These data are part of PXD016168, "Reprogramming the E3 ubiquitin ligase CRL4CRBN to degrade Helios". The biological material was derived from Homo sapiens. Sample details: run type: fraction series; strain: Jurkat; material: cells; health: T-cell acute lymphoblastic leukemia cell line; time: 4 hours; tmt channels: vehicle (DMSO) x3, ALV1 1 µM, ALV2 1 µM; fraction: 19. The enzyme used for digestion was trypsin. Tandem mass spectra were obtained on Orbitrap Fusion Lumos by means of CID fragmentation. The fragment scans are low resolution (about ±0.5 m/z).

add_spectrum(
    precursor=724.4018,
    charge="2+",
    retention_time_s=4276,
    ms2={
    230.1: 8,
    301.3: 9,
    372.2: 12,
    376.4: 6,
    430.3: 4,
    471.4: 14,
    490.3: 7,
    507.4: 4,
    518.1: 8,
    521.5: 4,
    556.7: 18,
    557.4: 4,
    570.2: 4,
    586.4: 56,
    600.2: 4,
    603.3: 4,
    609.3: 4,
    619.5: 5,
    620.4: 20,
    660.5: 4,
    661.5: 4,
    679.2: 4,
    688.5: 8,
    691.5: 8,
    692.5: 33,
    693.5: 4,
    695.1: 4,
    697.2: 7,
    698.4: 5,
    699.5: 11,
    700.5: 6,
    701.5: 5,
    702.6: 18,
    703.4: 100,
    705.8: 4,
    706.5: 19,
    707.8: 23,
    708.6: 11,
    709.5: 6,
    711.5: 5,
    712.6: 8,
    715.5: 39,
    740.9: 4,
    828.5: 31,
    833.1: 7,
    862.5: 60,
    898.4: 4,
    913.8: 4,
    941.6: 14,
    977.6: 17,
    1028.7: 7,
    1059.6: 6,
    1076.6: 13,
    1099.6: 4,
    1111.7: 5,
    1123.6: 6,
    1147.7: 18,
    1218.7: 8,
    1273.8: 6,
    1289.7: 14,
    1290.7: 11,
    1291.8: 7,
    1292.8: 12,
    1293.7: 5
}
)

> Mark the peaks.
507.4 y5 | 620.4 y6 +I | 862.5 y8 +LE | 977.6 y9 +D | 1076.6 y10 +V | 1147.7 y11 +A | 301.3 b1 +[TMT6plex]-A | 372.2 b2 +A | 471.4 b3 +V | 586.4 b4 +D | 699.5 b5 +L | 828.5 b6 +E | 941.6 b7 +I | 1028.7 b8 +S | 1273.8 b11 +SAS | 490.3 y5-NH3 | 603.3 y6-NH3 | 1059.6 y10-NH3 | 715.5 precursor-H2O++ | 700.5 b5 isotope

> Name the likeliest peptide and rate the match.
[TMT6plex]-AAVDLEISSASR, probability 99%

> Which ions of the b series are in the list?
b1, b2, b3, b4, b5, b6, b7, b8 and b11.